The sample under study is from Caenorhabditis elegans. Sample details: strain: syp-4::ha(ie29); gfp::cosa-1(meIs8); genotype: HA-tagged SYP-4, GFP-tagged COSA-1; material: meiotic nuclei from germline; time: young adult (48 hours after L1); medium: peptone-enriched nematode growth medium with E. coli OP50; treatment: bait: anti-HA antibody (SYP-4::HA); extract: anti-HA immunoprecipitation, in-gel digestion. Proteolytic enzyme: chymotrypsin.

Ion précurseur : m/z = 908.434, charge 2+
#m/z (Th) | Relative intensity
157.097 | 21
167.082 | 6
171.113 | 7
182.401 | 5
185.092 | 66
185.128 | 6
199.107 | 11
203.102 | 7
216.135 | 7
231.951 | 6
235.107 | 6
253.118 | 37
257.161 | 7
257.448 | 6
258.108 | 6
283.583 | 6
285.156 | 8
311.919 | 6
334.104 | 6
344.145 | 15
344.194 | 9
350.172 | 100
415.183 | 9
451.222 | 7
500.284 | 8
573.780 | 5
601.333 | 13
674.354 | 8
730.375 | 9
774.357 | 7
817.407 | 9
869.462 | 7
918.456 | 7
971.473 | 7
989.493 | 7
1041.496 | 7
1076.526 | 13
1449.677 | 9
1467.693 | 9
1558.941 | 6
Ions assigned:
253.12	y(2)
350.17	y(3)
451.22	y(4)
285.16	b(4)
500.28	b(6)
601.33	b(7)
730.38	b(8)
817.41	b(9)
918.46	b(10)
989.49	b(11)
1076.53	b(12)
235.11	y(2)-H2O
1449.68	b(16)-NH3
257.16	a(4)
157.10	PS-CO internal
167.08	PS-H2O internal
171.11	GL internal
185.09	PS internal
199.11	TP internal
203.10	TT internal
216.14	SK internal
Top candidate: GGGLSKTESTASSTTTPSF (near certain, 99%)
Formula: C75H122N20O32; Explained intensity: 73%; Bond coverage: 11 of 18; Protein: Nuclear Pore complex Protein (npp-9, Q86G90); Residues: 608-626